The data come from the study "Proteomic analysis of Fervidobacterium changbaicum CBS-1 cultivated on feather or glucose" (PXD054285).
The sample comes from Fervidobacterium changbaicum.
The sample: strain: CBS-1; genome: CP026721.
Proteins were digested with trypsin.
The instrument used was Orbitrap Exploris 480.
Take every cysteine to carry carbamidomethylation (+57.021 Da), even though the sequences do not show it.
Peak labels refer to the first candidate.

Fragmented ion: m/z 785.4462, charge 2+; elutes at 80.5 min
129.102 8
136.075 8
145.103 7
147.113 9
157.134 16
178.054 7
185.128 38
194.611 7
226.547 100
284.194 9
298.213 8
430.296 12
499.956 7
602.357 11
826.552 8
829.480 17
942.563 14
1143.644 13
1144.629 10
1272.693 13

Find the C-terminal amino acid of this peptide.
Lysine [K].

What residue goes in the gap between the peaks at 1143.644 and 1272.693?
The distance between the peaks is 129.049, which fits the residue mass of glutamate (E), 129.043.

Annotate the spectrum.
y1-18: 129.102
y1: 147.113
a2: 157.134
b2: 185.128
b3: 298.213
y4: 430.296
y6: 602.357
y8: 829.480
y9: 942.563
y11: 1143.644
y12: 1272.693

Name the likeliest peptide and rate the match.
IALESNLNIGDALVK (0.99)

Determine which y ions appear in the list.
y1, y4, y6, y8, y9, y11 and y12.

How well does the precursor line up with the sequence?
A theoretical m/z of 785.4460 puts the error at +0.3 ppm.